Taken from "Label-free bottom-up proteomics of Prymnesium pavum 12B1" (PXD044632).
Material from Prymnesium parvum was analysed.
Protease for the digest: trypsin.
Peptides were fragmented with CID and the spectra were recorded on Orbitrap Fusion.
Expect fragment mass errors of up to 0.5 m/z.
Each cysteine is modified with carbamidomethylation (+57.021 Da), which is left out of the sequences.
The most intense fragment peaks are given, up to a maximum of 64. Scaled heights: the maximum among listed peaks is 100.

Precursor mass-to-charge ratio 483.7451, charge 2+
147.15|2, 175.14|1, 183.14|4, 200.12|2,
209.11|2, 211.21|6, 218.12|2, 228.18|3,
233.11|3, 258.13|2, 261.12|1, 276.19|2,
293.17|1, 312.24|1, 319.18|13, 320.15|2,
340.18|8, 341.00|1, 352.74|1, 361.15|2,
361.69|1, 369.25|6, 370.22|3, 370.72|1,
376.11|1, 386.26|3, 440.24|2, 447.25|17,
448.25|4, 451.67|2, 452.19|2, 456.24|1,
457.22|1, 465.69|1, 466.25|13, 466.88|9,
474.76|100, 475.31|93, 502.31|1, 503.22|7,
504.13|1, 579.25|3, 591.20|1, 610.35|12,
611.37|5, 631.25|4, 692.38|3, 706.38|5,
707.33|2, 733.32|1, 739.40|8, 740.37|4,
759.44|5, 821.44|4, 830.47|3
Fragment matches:
* 319.18 = y3 +TAK
* 447.25 = y4 +Q
* 610.35 = y5 +Y
* 739.40 = y6 +E
* 228.18 = b2 +QV
* 821.44 = y7-NH3
* 211.21 = b2-NH3
* 340.18 = b3-NH3
* 503.22 = b4-NH3
* 631.25 = b5-NH3
* 474.76 = prec-H2O++
* 448.25 = y4 13C
* 504.13 = b4-NH3 13C
* 611.37 = y5 13C
* 740.37 = y6 13C
Possible identities:
1. QVEYQTAK (prob. 0.99)
Formula: C42H67N11O15
Precursor error: -6.4 ppm
Share of listed intensity explained: 50%
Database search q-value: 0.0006
From protein: Uncharacterized protein (AB1Y20_015210, A0AB34JX60)
Organism: Prymnesium parvum
Measured neutral mass: 965.476 Da
Order not fixed by the main ion series: Q1-V2, T6-K8